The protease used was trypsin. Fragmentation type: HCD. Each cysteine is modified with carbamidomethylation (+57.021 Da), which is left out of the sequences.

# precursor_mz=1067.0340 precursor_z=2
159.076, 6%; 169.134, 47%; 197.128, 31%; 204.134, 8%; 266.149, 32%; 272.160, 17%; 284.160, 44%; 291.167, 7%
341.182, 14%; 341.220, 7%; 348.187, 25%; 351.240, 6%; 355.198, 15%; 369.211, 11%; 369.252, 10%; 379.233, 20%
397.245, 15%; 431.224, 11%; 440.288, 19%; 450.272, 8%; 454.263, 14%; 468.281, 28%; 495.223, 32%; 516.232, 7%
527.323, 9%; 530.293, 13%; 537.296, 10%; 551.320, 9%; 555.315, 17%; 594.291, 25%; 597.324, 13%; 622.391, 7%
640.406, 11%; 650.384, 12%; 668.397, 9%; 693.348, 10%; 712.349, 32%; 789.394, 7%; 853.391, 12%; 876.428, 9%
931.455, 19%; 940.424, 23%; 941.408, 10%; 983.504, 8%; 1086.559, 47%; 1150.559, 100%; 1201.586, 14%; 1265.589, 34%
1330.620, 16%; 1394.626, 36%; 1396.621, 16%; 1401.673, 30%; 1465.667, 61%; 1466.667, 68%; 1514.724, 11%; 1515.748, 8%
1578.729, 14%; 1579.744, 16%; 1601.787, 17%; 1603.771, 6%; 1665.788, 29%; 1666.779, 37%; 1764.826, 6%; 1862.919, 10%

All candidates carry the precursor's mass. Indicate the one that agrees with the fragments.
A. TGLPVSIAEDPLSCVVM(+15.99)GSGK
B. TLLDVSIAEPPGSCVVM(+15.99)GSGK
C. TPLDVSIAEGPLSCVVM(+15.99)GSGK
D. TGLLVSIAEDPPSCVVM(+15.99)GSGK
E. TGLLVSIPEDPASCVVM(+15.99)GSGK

Which one? A, TGLPVSIAEDPLSCVVM(+15.99)GSGK. Number of matched b and y ions: 20 for A, 8 for B, 10 for C, 11 for D and 11 for E.

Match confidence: 0.99
Matched peaks: 159.076 [b2] | 169.134 [int PV-CO] | 197.128 [int PV] | 204.134 [y2] | 266.149 [int PVS-H2O] | 272.160 [b3] | 284.160 [int PVS] | 291.167 [y3] | 341.220 [a4] | 348.187 [y4] | 369.211 [b4] | 397.245 [int LPVS] | 431.224 [y5-CH4SO] | 440.288 [a5] | 450.272 [b5-H2O] | 468.281 [b5] | 495.223 [y5] | 530.293 [y6-CH4SO] | 555.315 [b6] | 594.291 [y6] | 597.324 [int PVSIAE] | 640.406 [a7] | 650.384 [b7-H2O] | 668.397 [b7] | 789.394 [y8-CH4SO] | 853.391 [y8] | 876.428 [y9-CH4SO] | 931.455 [y18++] | 940.424 [y9] | 983.504 [b10] | 1086.559 [y11-CH4SO] | 1150.559 [y11] | 1201.586 [y12-CH4SO] | 1265.589 [y12] | 1394.626 [y13] | 1401.673 [y14-CH4SO] | 1465.667 [y14] | 1466.667 [y14 M+1] | 1601.787 [y16-CH4SO] | 1665.788 [y16] | 1666.779 [y16 M+1]